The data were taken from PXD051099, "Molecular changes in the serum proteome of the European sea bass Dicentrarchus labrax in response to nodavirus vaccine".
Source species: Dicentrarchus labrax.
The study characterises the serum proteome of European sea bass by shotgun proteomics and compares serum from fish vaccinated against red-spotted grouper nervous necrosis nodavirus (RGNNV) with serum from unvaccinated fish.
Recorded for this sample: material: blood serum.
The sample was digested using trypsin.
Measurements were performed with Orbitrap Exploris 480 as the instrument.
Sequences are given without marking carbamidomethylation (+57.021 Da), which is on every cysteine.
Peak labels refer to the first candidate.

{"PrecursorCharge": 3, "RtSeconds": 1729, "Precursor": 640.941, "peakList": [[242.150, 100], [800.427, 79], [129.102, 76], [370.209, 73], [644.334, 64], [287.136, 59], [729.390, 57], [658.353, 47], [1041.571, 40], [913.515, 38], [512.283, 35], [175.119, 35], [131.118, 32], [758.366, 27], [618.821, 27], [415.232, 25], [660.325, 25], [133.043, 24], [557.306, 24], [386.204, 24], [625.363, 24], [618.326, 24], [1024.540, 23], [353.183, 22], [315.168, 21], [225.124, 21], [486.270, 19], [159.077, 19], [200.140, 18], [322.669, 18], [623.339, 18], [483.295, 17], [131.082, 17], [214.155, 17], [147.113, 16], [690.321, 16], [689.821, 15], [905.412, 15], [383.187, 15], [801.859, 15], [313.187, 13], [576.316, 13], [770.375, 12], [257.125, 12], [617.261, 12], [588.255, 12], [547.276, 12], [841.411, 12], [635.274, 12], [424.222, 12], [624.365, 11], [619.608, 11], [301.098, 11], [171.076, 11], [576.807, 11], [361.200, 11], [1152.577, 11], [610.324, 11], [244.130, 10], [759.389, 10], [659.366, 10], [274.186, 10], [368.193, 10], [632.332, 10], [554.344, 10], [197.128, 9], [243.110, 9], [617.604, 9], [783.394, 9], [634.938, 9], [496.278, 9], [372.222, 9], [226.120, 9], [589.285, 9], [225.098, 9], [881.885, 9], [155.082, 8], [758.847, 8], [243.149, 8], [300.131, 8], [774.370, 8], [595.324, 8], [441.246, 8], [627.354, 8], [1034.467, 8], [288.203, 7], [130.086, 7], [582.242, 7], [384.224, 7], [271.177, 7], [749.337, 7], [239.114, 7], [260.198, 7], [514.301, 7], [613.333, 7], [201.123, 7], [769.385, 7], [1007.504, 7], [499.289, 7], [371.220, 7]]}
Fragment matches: y4 (644.33), y1 (175.12), y5 (758.37), imm C(cam) (133.04), b2 (159.08), y4^2 (322.67), a2 (131.08), y10^2 M+1 (690.32), y10^2 (689.82), y6 (905.41), y12^2 (801.86), y14^3 (617.26), y13^3 (588.26), y3 (547.28), y6-64 (841.41), precursor-17^3 (635.27), precursor-64^3 (619.61), b3-18 (301.10), y2 (361.20), precursor-18^3 (634.94), y13^2 (881.89), y7 (1034.47), y11-18^2 (749.34)
Ranked matches:
- ASCSHTN[+0.9840]KEM[+15.9949]NPWWR, 0.95
PTMs: deamidation on N7 and oxidation on M10
Theoretical neutral mass: 1919.8043 Da
Explained intensity: 21%
Bond coverage: 11 of 14
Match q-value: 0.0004
From protein: Fucose binding lectin (B5AXH0)
Stretches of unproven order: S4-H5, T6-K8